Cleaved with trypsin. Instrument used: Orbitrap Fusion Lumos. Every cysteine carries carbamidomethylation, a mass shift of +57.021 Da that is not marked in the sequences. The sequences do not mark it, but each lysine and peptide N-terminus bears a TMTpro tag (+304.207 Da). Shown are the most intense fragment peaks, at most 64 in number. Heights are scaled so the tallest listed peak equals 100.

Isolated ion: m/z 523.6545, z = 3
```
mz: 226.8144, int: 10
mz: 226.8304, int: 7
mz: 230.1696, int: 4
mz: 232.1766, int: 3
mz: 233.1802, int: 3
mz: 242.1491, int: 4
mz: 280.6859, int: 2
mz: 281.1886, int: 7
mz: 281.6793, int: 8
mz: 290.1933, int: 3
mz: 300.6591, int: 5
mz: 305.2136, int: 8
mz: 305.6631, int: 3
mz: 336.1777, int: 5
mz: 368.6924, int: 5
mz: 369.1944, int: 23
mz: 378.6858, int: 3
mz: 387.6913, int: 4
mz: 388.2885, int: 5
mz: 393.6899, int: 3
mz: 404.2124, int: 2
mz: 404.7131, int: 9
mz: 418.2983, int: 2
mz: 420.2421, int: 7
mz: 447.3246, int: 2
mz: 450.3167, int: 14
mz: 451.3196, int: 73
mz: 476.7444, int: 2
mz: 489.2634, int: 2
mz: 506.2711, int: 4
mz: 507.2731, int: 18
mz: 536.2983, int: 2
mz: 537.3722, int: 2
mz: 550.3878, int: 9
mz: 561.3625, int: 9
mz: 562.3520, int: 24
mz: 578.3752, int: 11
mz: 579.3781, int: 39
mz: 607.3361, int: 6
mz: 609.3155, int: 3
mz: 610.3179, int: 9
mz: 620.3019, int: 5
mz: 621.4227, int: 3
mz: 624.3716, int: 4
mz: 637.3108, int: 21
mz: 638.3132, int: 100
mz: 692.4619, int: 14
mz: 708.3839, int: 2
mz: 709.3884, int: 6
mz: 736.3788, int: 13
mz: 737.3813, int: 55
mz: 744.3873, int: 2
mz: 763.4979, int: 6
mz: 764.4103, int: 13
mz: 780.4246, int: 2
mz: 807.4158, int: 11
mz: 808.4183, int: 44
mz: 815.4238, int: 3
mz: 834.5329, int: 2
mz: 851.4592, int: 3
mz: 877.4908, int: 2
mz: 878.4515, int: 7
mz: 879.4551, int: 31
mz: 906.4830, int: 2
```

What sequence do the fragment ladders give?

Precursor m/z 523.6545, charge 3+, neutral mass 1567.942 Da.

y series, read from the C-terminus, starting from water plus a proton (19.018):
y1 451.3196: +432.3018 = K(+304.21)
y2 550.3878: +99.0682 = V
y3 621.4227: +71.0349 = A
y4 692.4619: +71.0392 = A
Taking the last y ion from MH+ leaves 876.49 = a gap that this step does not resolve

b series, N-terminal residue first, counted from a proton (1.007):
b1 418.2983: +417.2910 = L/I with the terminal +304.21
b ion 764.4103: +346.1120 = a gap, perhaps C(+57.02) + W
b ion 877.4908: +113.0805 = L/I

Sequence with mass gaps: L[346.1120 Da]LAAVK. Each L may be isoleucine.

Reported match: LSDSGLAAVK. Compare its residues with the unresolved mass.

346.1120: SDSG, 346.112 by calculation
The peptide's calculated mass is 1567.943 Da.

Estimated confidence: 0.99
Fragment ions:
305.2136	tag ion
418.2983	b1
451.3196	y1
550.3878	y2
621.4227	y3
692.4619	y4
764.4103	b5
877.4908	b6
Likely interfering peptide: DSMVAALQK/3 at m/z 524.31, with b2 507.2731, y2 579.3781, b3 638.3132, b4 737.3813, y4 763.4979, b5 808.4183, y5 834.5329, b6 879.4551